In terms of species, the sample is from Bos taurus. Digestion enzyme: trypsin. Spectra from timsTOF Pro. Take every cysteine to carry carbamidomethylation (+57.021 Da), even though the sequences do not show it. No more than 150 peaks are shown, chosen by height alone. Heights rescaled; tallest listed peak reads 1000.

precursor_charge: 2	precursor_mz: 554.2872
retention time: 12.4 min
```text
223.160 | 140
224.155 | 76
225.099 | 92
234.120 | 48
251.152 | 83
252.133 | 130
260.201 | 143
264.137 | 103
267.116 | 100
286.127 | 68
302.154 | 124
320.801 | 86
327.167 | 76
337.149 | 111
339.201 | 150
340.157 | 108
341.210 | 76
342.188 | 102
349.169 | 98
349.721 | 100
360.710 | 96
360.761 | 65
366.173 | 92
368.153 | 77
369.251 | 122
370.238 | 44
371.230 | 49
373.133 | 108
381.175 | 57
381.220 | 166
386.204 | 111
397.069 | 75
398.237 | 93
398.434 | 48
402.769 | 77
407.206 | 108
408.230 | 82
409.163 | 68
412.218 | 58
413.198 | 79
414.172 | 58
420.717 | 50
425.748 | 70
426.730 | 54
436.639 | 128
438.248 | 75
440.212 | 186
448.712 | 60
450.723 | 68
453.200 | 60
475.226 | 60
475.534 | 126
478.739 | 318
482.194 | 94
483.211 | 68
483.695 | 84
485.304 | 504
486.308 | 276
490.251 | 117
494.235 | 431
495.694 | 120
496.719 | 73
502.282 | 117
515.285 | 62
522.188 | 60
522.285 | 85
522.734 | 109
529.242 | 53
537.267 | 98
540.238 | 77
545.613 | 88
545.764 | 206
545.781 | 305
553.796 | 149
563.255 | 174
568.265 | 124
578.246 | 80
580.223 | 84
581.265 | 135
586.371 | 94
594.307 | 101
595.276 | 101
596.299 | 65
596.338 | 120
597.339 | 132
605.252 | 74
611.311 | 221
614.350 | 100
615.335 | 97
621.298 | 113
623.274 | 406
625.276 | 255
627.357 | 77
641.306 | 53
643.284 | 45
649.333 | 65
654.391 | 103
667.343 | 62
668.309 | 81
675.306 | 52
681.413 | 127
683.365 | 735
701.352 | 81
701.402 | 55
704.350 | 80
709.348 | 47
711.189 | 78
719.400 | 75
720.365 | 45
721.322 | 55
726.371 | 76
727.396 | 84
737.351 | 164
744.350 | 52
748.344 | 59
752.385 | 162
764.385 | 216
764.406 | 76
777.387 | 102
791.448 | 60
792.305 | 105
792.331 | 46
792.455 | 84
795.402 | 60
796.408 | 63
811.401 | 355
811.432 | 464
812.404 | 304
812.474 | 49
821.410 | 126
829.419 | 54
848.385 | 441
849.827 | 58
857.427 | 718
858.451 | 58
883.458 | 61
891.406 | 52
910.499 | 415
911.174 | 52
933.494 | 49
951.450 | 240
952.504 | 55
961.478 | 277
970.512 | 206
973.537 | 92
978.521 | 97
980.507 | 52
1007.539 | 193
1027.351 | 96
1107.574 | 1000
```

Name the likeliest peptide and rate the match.
1. HLDQEPQLK [almost certain, 99%]

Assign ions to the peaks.
1107.574: parent
857.427: y7
485.304: y4
848.385: b7
494.235: b4
623.274: b5
545.781: parent-NH3 2+
961.478: b8
486.308: y4 iso1
970.512: y8
339.201: int PQL
260.201: y2
223.160: a2
596.338: y5-H2O
373.133: int DQE
595.276: a5
614.350: y5
366.173: b3
251.152: b2
605.252: b5-H2O
952.504: y8-H2O
371.230: y3-NH3
Probably co-isolated: TPVSITEHPK [z=2] - y3 381.220, y5 611.311, y7 811.432, y8 910.499